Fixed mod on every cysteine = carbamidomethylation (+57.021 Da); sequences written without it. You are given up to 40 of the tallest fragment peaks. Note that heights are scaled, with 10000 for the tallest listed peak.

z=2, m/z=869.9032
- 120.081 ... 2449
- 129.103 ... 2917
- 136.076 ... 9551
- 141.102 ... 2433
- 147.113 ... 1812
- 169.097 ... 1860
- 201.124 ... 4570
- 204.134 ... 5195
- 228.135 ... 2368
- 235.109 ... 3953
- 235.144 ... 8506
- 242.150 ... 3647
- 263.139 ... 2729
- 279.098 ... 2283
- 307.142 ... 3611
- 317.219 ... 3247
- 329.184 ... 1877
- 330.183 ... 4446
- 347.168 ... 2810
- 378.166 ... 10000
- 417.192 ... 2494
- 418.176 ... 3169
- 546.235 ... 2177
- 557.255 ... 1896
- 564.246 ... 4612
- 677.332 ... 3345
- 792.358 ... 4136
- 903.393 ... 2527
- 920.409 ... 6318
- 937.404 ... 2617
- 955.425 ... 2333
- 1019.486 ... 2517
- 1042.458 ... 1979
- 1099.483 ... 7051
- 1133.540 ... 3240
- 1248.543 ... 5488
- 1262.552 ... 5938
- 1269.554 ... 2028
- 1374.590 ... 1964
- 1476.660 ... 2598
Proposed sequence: VYDIDNVQDIEQCK
Confidence: almost certain
Lower-ranked matches: none
Chemical formula: C73H115N19O28S
Theoretical neutral mass: 1737.7880 Da
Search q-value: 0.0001
Observed mass: 1737.792 Da
Order taken from the database: V1-Y2, E11-Q12
Peak annotations: 129.103 = y1-H2O, 136.076 = Imm-Y, 147.113 = y1, 228.135 = int. VQ, 235.144 = a2, 263.139 = b2, 279.098 = int. YD, 307.142 = y2, 378.166 = b3, 417.192 = y3-H2O, 418.176 = y3-NH3, 546.235 = y4-H2O, 564.246 = y4, 677.332 = y5, 792.358 = y6, 903.393 = y7-NH3, 920.409 = y7, 1019.486 = y8, 1133.540 = y9, 1248.543 = y10, 1476.660 = y12

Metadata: The runs appear to be proteomic (1 µg total) injections of what may be sand samples, possibly extracted with acetic acid. They fall into two groups (e1 and e2) with three runs each. Enzyme: trypsin. Fragmentation used: HCD.